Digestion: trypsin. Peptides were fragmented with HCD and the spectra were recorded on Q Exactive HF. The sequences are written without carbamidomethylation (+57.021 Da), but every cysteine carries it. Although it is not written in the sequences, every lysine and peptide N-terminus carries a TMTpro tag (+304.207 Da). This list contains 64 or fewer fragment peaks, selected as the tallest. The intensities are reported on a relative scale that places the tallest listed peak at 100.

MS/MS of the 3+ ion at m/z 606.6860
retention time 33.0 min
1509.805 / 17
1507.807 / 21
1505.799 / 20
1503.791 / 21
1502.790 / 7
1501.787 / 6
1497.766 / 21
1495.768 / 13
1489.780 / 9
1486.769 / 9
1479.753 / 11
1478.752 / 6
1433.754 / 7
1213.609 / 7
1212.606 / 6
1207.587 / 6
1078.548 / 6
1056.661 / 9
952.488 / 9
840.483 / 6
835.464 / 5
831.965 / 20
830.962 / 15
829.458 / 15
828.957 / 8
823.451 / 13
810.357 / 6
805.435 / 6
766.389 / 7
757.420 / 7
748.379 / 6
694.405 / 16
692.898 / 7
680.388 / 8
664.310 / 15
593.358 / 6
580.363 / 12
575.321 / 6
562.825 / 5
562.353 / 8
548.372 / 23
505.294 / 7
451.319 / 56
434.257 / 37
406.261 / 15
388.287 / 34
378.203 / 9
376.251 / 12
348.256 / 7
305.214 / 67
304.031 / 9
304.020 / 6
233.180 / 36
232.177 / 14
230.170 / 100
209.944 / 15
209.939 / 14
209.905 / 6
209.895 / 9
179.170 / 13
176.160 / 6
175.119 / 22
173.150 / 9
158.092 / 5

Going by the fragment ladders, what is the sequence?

The neutral mass of the precursor (m/z 606.6860, 3+) is 1817.036 Da.

Here is the y series, read from the C-terminus and starting from water plus a proton (19.018):
y1 451.319: +432.301 = K(+304.21)
y2 580.363: +129.044 = E
y3 694.405: +114.042 = N
y4 823.451: +129.046 = E
y5 952.488: +129.037 = E
Gap between the last y ion and the whole peptide (MH+): 865.56 = tentatively E + K(+304.21), after taking off the terminal +304.21, order unknown

These steps get as far as {865.56}EENEK, leaving the gaps open.

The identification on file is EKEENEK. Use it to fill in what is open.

865.56 = (tmtpro)-EK(tmtpro) (calculated 865.552)
The whole peptide comes to 1817.035 Da, against 1817.036 measured.

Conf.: confident, 99%
Annotation:
y1	451.319
y2	580.363
y3	694.405
y4	823.451
y5	952.488
y6 2+	692.898
b1	434.257
b4 2+	562.825
y2-H2O	562.353
y4-H2O	805.435
a1	406.261
tag ion	305.214